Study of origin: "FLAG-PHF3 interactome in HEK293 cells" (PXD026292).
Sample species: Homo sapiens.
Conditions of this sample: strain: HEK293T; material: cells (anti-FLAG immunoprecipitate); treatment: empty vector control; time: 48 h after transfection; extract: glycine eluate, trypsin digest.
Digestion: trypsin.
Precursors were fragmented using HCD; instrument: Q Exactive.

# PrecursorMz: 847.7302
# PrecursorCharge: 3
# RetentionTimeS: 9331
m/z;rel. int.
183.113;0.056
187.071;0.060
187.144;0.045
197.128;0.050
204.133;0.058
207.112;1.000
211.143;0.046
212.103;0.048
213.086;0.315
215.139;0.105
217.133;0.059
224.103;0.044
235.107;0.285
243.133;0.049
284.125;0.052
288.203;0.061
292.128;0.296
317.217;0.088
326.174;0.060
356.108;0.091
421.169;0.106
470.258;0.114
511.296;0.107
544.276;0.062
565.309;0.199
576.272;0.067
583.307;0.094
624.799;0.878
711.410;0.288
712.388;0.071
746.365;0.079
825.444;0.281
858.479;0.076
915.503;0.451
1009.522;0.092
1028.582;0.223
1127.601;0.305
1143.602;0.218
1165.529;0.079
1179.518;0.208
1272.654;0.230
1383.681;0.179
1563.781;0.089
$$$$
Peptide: SFGEIEEDAYQEDLGFSLGHLGK
Assignment confidence: 99%
Molecular formula: C113H165N27O40; Calculated mass: 2540.1707 Da; Bonds covered: 13 of 22; Protein match: U4/U6 small nuclear ribonucleoprotein Prp31 (PRPF31, Q8WWY3)
Assignments:
a2 207.112
y9 915.503
b3 292.128
y7 711.410
b2 235.107
y12 1272.654
y10 1028.582
y11 1143.602
y13-NH3 1383.681
y5 511.296
b4 421.169
int. EI-CO 215.139
y14 1563.781
y3 317.217
y8 858.479
int. GE 187.071
y2 204.133
int. EI 243.133